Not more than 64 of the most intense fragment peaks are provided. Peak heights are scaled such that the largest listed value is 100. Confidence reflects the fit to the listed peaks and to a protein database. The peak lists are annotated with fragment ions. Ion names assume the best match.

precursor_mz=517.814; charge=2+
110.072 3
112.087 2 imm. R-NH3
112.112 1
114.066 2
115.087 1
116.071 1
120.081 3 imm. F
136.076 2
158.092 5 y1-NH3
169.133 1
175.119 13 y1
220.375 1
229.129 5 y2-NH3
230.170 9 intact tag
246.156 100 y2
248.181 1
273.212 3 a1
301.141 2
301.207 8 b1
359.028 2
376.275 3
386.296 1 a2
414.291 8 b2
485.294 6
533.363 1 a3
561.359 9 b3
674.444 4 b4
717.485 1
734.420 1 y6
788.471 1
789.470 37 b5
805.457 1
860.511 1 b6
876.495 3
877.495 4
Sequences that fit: {"(+229.16)-ALFLDAR": "firm"}
Modified residues: a TMT 6/10/11-plex tag on the N-terminus | Formula: C45[13C]4H80N11[15N]O12 | Theoretical neutral mass: 1033.6123 Da | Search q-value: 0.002 | Measured neutral mass: 1033.613 Da | Stretches of unproven order: none

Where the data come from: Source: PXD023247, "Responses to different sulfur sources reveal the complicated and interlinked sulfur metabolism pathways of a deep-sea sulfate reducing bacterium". The sample derives from Oceanidesulfovibrio marinus. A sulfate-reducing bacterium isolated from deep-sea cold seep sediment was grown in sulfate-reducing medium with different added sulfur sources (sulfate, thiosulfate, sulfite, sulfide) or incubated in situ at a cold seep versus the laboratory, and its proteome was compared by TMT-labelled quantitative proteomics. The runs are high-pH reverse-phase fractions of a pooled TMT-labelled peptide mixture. Experimental condition: run type: fraction series; strain: CS1; material: cells. Cleaved with trypsin. Instrument: Q Exactive Plus (fragmentation by HCD).